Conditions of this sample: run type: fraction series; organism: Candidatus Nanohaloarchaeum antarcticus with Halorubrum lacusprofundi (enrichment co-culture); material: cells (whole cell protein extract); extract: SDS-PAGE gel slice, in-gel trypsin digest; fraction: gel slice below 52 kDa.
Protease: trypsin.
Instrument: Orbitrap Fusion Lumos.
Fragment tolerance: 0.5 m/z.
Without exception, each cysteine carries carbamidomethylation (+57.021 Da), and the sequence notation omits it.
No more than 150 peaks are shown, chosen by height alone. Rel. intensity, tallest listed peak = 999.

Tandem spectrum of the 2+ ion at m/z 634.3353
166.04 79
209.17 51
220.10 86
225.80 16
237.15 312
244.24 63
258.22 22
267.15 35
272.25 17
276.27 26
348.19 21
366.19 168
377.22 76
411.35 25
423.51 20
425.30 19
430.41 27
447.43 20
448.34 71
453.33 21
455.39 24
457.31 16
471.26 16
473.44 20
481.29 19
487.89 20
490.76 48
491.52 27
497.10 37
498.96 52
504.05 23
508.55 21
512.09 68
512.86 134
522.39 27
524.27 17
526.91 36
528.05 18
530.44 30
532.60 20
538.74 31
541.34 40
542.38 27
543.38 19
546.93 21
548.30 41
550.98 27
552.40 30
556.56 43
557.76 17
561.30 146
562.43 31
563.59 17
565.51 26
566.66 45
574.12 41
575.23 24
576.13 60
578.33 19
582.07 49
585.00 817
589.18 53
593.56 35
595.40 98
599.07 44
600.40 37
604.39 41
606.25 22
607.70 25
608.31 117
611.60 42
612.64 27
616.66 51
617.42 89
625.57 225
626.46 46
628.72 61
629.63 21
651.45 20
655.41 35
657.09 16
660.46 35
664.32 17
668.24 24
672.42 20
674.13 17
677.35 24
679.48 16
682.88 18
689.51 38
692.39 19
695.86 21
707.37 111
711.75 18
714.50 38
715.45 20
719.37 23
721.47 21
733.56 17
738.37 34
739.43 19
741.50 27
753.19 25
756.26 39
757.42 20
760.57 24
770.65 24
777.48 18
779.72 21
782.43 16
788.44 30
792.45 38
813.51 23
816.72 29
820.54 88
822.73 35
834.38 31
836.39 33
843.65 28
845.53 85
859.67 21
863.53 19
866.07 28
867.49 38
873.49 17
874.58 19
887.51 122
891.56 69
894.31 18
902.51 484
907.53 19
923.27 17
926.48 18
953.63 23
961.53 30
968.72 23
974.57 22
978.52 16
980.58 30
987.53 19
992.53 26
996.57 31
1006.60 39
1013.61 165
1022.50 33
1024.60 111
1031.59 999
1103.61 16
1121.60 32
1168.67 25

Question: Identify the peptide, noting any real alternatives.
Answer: VHEGGGAVLATEK
Confidence: very strong, 99%

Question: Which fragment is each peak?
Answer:
1031.59 → y11
585.00 → y12 2+
902.51 → y10
237.15 → b2
625.57 → precursor-H2O 2+
366.19 → b3
1013.61 → y11-H2O
561.30 → y5
608.31 → b7
707.37 → b8
820.54 → b9
220.10 → b2-NH3
845.53 → y9
377.22 → y3
448.34 → y4
891.56 → b10
209.17 → a2
660.46 → y6
1121.60 → b12
562.43 → y5 M+1
788.44 → y8
276.27 → y2
992.53 → b11
1168.67 → y12
974.57 → b11-H2O
258.22 → y2-H2O
348.19 → b3-H2O

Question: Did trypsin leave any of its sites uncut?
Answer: No site was missed.

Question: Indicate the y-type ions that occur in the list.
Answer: y2, y3, y4, y5, y6, y8, y9, y10, y11 and y12.

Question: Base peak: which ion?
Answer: The ion observed at m/z 1031.59 is y11. It represents the last 11 residues (EGGGAVLATEK), charge 1+.

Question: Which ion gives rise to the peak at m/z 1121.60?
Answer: Identity of m/z 1121.60: b12 - the first 12 residues (VHEGGGAVLATE), charge 1+.